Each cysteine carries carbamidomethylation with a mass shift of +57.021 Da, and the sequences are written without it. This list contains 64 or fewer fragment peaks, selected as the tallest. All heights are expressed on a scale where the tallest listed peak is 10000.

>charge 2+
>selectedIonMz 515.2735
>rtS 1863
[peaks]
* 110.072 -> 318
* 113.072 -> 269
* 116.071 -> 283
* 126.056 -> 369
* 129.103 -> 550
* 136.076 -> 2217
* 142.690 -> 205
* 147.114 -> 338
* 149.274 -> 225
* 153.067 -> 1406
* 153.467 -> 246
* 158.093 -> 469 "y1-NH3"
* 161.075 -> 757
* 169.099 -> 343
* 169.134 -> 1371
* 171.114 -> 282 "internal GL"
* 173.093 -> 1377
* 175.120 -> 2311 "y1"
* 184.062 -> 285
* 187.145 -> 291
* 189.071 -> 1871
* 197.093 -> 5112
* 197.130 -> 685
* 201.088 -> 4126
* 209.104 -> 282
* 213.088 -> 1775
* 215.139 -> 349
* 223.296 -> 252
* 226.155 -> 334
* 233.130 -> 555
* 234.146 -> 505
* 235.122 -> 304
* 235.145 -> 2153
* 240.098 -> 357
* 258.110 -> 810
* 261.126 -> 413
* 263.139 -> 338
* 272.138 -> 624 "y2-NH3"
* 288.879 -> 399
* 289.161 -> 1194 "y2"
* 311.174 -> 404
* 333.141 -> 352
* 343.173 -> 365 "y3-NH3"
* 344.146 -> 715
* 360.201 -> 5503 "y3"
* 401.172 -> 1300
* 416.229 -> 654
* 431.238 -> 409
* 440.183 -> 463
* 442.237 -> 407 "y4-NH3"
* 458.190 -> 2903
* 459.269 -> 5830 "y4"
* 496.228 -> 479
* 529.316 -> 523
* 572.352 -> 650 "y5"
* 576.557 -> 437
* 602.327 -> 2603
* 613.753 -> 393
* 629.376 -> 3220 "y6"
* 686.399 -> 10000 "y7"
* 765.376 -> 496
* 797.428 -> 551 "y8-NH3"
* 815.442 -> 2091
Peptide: [+43.0058]-TAQGGLVANR
Estimated confidence: 0.90
Mods: carbamylation on the N-terminus
Chemical formula: C41H72N16O15
Calculated monoisotopic mass: 1028.5363 Da
Precursor error: -3.7 ppm
Intensity explained: 41%
Bond coverage: 7 of 9
Protein: ER membrane protein complex subunit 4 (EMC4, Q5J8M3)
Residues whose order the peaks leave open: T1-Q3

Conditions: The sample analysed here came from Homo sapiens. Cleaved with trypsin. Fragmentation method: HCD.